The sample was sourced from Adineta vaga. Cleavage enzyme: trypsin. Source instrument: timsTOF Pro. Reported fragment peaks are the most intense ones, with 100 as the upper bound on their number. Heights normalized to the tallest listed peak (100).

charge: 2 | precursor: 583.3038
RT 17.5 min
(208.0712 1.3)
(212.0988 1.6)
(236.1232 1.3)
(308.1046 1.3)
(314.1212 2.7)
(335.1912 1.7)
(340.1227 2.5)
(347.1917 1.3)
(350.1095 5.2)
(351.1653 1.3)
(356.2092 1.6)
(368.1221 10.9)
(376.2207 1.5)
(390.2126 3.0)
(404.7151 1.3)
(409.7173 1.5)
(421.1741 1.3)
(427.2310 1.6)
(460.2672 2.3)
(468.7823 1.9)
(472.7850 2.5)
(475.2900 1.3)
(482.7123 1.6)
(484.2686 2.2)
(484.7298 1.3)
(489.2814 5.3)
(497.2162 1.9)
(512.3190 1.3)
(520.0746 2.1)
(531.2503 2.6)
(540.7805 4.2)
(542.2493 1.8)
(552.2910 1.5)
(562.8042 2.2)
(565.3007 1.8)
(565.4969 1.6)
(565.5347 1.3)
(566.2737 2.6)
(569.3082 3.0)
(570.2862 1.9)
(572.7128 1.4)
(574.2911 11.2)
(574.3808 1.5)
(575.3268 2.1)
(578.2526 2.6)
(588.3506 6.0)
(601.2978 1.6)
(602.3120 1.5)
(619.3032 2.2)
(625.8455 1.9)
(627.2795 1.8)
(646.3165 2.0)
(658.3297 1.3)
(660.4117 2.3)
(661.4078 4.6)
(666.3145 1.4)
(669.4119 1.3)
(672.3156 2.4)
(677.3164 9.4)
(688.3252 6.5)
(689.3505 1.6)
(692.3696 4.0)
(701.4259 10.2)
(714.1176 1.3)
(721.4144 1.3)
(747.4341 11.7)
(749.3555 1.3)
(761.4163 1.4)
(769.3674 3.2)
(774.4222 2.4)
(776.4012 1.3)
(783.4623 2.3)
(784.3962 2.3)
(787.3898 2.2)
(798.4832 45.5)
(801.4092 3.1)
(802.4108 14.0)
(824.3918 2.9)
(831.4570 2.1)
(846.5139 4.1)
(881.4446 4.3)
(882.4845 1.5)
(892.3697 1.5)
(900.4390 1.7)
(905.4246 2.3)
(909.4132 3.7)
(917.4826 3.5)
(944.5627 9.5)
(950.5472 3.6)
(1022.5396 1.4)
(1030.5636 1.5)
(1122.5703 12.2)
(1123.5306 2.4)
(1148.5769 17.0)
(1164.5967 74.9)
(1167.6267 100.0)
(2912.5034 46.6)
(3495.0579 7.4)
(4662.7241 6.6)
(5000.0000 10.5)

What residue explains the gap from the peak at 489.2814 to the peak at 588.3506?
Gap: 99.0692 | Match: valine (V) | Residue mass: 99.0684

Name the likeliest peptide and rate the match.
- DDHPLVVSQR (prob. 99%)

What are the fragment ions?
798.4832	y7
574.2911	parent-H2O^2+
368.1221	b3
701.4259	y6
677.3164	b6
588.3506	y5
489.2814	y4
350.1095	b3-H2O
390.2126	y3
578.2526	b5
340.1227	a3
776.4012	b7
Apparently also in the isolation window: KTAGAGDSLPVSSAGAVKK, charge 3, m/z 581.99; its peaks: b7 601.2978, y7 660.4117, b8 688.3252, b9 801.4092, y9 846.5139